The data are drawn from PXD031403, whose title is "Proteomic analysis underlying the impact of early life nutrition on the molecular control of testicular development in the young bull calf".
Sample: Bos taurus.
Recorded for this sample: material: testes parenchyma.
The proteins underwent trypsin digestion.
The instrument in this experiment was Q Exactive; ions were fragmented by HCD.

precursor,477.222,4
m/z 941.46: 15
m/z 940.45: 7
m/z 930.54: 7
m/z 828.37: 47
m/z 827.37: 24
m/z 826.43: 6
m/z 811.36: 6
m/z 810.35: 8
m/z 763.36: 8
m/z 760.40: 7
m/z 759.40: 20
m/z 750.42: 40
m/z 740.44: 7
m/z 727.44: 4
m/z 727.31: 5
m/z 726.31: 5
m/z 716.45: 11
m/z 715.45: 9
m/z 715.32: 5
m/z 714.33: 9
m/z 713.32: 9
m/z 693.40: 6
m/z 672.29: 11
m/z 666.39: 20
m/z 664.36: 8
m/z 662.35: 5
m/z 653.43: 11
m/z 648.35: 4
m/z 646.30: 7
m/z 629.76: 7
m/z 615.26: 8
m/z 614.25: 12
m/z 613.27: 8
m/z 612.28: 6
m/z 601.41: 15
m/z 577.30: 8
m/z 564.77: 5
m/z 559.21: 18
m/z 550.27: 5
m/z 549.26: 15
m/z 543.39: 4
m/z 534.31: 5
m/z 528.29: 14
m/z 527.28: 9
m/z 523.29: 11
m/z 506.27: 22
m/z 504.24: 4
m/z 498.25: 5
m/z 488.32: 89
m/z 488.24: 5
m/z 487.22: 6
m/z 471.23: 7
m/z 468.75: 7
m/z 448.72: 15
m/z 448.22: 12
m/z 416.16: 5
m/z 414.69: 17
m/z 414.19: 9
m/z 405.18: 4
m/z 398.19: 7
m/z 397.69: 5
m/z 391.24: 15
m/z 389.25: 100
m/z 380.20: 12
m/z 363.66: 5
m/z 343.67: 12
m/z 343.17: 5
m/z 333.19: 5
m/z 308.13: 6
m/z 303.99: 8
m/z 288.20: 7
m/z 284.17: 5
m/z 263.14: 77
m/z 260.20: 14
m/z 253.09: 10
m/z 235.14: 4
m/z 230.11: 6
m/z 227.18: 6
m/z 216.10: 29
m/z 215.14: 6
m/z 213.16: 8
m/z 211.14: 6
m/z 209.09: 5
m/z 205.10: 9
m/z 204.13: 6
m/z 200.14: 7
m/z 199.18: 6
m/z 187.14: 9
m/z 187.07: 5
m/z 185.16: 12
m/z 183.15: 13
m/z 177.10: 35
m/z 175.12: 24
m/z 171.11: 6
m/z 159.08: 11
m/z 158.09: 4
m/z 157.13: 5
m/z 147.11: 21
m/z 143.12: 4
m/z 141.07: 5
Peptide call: NKEDQYDHLDAADMLK
Estimated confidence: high, 90%
Molecular formula: C80H124N22O30S; Theoretical neutral mass: 1904.8574 Da; Matched intensity: 10%; Protein: Heat shock 70 kDa protein 4 (HSPA4, E1BBY7); Species: Bos taurus; Measured neutral mass: 1904.859 Da
Ions assigned: 147.11 [y1]; 260.20 [y2]; 391.24 [y3]; 506.27 [y4]; 577.30 [y5]; 648.35 [y6]; 763.36 [y7]; 564.77 [y10++]; 646.30 [y11++]; 487.22 [b4]; 308.13 [b5++]; 629.76 [b10++]; 498.25 [y9-H2O++]